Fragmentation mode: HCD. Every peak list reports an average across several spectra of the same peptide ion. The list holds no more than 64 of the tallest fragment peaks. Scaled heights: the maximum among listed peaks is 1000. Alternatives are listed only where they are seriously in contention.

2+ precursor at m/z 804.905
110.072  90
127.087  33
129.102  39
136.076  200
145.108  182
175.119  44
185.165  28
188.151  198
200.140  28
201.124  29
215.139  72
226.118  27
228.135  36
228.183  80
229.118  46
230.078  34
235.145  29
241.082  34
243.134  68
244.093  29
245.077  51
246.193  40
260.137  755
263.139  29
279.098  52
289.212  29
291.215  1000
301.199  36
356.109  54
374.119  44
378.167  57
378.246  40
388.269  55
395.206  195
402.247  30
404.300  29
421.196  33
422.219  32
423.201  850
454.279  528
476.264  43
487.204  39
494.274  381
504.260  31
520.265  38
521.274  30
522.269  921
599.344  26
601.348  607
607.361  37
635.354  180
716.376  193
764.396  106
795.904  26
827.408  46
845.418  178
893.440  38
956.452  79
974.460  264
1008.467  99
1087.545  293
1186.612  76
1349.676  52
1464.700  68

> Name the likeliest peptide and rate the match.
(itraq4)-DYVIEEDFYK(itraq4)
Match probability: 99%

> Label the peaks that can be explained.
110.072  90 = ?
127.087  33 = ?
129.102  39 = ?
136.076  200 = Y immonium
145.108  182 = intact tag
175.119  44 = ?
185.165  28 = ?
188.151  198 = ?
200.140  28 = ?
201.124  29 = ?
215.139  72 = IE-CO internal
226.118  27 = ?
228.135  36 = ?
228.183  80 = ?
229.118  46 = ?
230.078  34 = ?
235.145  29 = YV-CO internal
241.082  34 = ?
243.134  68 = IE internal
244.093  29 = ?
245.077  51 = ED internal
246.193  40 = ?
260.137  755 = b1
263.139  29 = YV internal
279.098  52 = ?
289.212  29 = ?
291.215  1000 = y1
301.199  36 = ?
356.109  54 = EED-H2O internal
374.119  44 = EED internal
378.167  57 = ?
378.246  40 = ?
388.269  55 = ?
395.206  195 = a2
402.247  30 = ?
404.300  29 = ?
421.196  33 = ?
422.219  32 = ?
423.201  850 = b2
454.279  528 = y2
476.264  43 = ?
487.204  39 = IEED internal
494.274  381 = a3
504.260  31 = b3-H2O
520.265  38 = ?
521.274  30 = ?
522.269  921 = b3
599.344  26 = ?
601.348  607 = y3
607.361  37 = a4
635.354  180 = b4
716.376  193 = y4
764.396  106 = b5
795.904  26 = precursor-H2O++
827.408  46 = y5-H2O
845.418  178 = y5
893.440  38 = b6
956.452  79 = y6-H2O
974.460  264 = y6
1008.467  99 = b7
1087.545  293 = y7
1186.612  76 = y8
1349.676  52 = y9
1464.700  68 = ?

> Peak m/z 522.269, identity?
m/z 522.269 is identified as b3, representing the first 3 residues (DYV), charge 1+.

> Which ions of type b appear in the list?
b1, b2, b3, b4, b5, b6 and b7.